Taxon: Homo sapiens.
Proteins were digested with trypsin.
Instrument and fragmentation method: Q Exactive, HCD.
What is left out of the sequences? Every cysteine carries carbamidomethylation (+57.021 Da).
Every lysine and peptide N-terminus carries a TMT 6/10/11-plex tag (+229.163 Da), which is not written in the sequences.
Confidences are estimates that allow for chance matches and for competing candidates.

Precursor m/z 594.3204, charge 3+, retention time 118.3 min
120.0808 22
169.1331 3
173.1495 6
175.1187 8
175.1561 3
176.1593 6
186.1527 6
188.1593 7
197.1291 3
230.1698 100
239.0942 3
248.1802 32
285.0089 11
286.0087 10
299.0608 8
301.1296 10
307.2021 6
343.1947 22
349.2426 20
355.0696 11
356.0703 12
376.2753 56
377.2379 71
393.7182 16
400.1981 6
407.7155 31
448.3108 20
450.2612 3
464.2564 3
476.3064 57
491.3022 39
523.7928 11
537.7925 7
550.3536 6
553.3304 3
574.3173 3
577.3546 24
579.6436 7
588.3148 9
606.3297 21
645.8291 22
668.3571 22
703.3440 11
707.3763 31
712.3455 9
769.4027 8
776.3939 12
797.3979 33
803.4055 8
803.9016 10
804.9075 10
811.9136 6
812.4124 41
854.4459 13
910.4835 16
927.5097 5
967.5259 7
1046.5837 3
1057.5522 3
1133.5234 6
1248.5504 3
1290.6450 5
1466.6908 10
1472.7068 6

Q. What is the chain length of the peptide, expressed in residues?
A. 11 residues in total.

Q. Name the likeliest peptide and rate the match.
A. PSRDELFTDDK (prob. 0.99)

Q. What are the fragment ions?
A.
230.1698  cleaved tag
376.2753  y1
491.3022  y2
797.3979  b5-NH3
707.3763  y4
407.7155  b5++
645.8291  b9++
120.0808  imm(F)
343.1947  b4++
668.3571  b4-NH3
606.3297  y3
910.4835  b6-NH3
854.4459  y5
703.3440  b10++
588.3148  b8++
537.7925  b7++
967.5259  y6
1290.6450  b9
927.5097  b6
1057.5522  b7-NH3
464.2564  b6++
553.3304  b3-NH3

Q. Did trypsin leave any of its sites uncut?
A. Yes, 1: after R3.

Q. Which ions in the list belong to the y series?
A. y1, y2, y3, y4, y5 and y6.

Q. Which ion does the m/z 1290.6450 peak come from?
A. You are looking at b9 at m/z 1290.6450, which corresponds to the first 9 residues (PSRDELFTD), charge 1+.